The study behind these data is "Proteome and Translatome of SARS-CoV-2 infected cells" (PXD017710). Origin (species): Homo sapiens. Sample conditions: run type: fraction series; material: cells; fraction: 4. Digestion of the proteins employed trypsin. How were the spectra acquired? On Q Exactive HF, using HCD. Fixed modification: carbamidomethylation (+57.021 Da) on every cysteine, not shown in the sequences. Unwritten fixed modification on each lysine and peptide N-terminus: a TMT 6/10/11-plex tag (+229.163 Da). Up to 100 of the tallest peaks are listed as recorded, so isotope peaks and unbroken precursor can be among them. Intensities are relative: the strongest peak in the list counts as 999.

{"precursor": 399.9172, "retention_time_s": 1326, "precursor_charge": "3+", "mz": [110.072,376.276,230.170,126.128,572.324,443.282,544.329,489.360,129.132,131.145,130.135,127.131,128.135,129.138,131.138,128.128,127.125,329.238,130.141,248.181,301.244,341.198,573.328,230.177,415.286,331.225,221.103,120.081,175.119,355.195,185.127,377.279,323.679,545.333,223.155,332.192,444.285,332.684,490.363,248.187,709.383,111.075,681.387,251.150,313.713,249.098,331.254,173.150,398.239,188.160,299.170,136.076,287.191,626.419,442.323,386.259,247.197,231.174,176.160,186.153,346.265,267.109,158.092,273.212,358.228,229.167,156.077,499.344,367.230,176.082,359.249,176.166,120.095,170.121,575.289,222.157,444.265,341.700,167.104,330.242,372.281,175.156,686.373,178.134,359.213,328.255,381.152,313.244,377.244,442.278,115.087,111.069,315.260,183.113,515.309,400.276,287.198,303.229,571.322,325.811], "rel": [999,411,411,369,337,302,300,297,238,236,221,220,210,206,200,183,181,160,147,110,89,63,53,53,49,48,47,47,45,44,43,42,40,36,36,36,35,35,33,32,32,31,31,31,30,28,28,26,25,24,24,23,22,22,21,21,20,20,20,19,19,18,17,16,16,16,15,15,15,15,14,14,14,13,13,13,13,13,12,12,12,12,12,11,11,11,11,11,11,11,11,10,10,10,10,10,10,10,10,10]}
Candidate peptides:
  TPSGHIK, likely, 80%
  something unlisted, unlikely, 20%
Precursor neutral mass: 1196.730 Da
Peak identities: 110.072 imm. H, 111.075 imm. H isotope, 126.128 reporter, 127.125 reporter, 127.131 reporter, 128.128 reporter, 128.135 reporter, 129.132 reporter, 129.138 reporter, 130.135 reporter, 130.141 reporter, 131.138 reporter, 131.145 reporter, 223.155 internal HI-CO, 230.170 whole tag, 231.174 whole tag isotope, 251.150 internal HI, 313.713 y3++, 355.195 b5++, 359.249 y1-NH3, 376.276 y1, 377.279 y1 isotope, 489.360 y2, 490.363 y2 isotope, 544.329 a4, 545.333 a4 isotope, 572.324 b4, 573.328 b4 isotope, 626.419 y3, 681.387 a5, 709.383 b5